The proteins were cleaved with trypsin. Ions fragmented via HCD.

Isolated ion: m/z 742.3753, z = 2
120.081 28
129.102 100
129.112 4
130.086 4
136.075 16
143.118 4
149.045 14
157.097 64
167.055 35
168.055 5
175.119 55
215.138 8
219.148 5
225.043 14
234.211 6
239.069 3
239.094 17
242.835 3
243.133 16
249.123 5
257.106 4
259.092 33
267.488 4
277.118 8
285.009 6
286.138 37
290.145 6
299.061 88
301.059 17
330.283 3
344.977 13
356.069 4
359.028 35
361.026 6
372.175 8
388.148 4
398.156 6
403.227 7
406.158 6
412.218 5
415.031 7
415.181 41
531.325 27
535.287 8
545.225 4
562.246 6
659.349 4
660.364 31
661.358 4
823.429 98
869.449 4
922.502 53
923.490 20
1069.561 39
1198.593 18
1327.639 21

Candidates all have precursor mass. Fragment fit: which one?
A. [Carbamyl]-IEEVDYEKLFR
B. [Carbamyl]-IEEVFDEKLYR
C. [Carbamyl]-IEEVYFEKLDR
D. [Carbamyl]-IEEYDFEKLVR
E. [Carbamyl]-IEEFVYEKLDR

E, namely [Carbamyl]-IEEFVYEKLDR.

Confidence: 99%
Explained peaks: immonium F = 120.081, a1 = 129.102, immonium R = 129.112, immonium Y = 136.075, b1 = 157.097, y1 = 175.119, int. EF-28 = 249.123, int. EE = 259.092, int. EF = 277.118, b2 = 286.138, y2 = 290.145, int. EEF-18 = 388.148, y3 = 403.227, int. EEF = 406.158, y6^2 = 412.218, b3 = 415.181, y4 = 531.325, y8^2 = 535.287, b4 = 562.246, y5 = 660.364, y6 = 823.429, y7 = 922.502, y8 = 1069.561, y9 = 1198.593, y10 = 1327.639